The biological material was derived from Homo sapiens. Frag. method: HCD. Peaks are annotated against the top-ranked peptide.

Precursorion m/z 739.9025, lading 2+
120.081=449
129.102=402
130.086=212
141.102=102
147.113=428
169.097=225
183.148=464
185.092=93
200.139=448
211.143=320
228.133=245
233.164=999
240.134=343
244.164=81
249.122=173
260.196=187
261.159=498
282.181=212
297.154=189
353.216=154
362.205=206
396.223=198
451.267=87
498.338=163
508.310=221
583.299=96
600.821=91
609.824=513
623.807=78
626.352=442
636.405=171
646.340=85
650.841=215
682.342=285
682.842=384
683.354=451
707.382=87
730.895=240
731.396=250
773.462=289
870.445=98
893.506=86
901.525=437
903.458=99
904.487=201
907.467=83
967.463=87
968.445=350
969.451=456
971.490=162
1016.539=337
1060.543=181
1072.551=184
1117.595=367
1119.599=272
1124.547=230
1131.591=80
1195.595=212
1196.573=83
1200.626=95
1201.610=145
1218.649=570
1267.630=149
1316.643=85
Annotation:
  120.081 imm. F
  129.102 y1-H2O
  130.086 y1-NH3
  147.113 y1
  233.164 a2
  249.122 int. FT
  260.196 y2
  261.159 b2
  362.205 b3
  451.267 y8 2+
  508.310 y4
  600.821 y11-H2O 2+
  609.824 y11 2+
  636.405 y5
  683.354 y12 2+
  730.895 parent-H2O 2+
  731.396 parent-H2O 2+ isotope
  773.462 y6
  901.525 y8
  971.490 b9
  1016.539 y9
  1117.595 y10
  1200.626 y11-H2O
  1218.649 y11
Sequences that fit:
* LFTTDGAHKTFLK - very high
Modified residues: none; Intensity explained: 50%; Backbone bonds with an ion: 10 of 12; Organism: Homo sapiens; Measured neutral mass: 1477.790 Da